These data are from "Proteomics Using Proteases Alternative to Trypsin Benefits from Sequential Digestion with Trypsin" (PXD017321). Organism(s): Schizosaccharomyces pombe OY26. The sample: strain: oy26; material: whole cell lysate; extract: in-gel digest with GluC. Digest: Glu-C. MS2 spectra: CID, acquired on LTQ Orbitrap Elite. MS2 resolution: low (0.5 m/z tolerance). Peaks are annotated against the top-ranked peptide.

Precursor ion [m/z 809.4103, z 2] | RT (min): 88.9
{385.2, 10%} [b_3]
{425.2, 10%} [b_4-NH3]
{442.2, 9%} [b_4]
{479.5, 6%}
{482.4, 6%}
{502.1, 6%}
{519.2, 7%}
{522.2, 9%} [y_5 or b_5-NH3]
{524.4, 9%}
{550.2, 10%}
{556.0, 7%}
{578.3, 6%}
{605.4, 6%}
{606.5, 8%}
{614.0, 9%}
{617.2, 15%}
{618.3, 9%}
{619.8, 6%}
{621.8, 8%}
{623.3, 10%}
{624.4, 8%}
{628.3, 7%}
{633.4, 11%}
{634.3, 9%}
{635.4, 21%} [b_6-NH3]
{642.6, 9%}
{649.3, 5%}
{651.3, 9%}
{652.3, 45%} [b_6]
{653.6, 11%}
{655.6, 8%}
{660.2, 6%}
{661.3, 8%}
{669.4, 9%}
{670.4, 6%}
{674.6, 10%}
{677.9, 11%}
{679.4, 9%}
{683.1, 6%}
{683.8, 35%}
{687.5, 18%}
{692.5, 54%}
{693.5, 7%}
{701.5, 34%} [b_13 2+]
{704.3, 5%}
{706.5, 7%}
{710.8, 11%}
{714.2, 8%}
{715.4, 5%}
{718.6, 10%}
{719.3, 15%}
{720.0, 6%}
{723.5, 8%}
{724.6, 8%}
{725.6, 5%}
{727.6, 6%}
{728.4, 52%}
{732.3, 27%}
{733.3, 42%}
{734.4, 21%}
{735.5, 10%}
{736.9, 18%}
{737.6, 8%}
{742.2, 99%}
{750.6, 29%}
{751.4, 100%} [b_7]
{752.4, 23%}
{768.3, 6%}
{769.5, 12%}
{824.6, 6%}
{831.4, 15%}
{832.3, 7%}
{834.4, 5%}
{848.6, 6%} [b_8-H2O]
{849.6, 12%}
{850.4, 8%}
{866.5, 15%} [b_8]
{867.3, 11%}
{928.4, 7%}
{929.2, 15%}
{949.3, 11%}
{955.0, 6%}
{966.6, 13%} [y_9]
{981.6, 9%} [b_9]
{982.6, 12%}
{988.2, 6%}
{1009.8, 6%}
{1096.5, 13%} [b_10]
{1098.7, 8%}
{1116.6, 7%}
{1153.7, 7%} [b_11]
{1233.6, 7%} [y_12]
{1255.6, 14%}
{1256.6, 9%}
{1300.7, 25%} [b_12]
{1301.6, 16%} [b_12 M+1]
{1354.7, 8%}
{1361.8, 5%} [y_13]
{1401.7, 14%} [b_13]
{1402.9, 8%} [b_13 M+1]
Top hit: KQQGPIVDDDGFTVV
Probability correct: 0.99
Elemental formula: C71H112N18O25
Monoisotopic mass: 1616.8046 Da
Error: +0.9 ppm
Bonds covered: 11 of 14
Protein match: Pre-rRNA-processing protein tsr2 (tsr2, Q9UUA9)
Position in protein: 160-174
Organism: Schizosaccharomyces pombe
Neutral mass: 1616.806 Da